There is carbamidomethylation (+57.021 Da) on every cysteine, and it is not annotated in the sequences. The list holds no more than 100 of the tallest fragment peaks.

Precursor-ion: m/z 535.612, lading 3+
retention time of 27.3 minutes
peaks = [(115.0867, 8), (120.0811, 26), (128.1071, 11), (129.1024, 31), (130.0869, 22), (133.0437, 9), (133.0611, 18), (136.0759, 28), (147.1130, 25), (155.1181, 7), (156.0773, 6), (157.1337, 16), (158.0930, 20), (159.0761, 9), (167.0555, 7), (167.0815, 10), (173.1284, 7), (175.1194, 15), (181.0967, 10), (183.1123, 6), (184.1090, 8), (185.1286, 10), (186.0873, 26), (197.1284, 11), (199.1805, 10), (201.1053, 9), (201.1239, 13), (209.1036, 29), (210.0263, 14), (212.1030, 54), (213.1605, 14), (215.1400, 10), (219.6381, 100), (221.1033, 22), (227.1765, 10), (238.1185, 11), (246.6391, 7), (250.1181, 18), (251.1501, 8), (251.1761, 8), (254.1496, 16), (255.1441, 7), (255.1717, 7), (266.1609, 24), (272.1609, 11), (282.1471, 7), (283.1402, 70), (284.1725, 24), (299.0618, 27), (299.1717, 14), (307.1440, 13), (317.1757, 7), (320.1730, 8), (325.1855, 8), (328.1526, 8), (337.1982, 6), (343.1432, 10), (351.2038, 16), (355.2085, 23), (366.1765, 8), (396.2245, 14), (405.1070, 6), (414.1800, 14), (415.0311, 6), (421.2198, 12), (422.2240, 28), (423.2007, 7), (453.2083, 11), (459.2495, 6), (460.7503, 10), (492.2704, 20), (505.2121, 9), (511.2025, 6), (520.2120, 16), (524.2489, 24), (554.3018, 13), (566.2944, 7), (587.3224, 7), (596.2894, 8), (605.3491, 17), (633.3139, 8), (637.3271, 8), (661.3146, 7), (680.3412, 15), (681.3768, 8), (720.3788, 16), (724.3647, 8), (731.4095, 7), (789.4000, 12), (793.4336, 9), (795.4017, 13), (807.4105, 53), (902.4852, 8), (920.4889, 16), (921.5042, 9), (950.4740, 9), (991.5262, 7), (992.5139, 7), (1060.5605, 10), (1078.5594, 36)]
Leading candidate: MPNALSALSDLHAHK
ID confidence: 99%
Modified residues: none; Molecular formula: C69H113N21O21S; Calculated monoisotopic mass: 1603.8141 Da; Explained intensity: 38%; Cleavage: one end was not made by the enzyme
Marked peaks:
147.1130 y1
284.1725 y2
355.2085 y3
492.2704 y4
246.6391 y4^2
605.3491 y5
720.3788 y6
807.4105 y7
920.4889 y8
460.7503 y8^2
991.5262 y9
1078.5594 y10
343.1432 b3
414.1800 b4
129.1024 y1-H2O
130.0869 y1-NH3
266.1609 y2-H2O
337.1982 y3-H2O
789.4000 y7-H2O
902.4852 y8-H2O
1060.5605 y10-H2O
587.3224 y11-H2O^2
596.2894 b6-H2O
201.1053 a2
254.1496 internal-ALS-H2O
272.1609 internal-ALS
283.1402 internal-PNA
299.1717 internal-NAL
366.1765 internal-DLH
396.2245 internal-PNAL
453.2083 internal-SDLH
459.2495 internal-LHAH

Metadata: Proteolysis was carried out with trypsin. The instrument in this experiment was Q Exactive HF; ions were fragmented by HCD.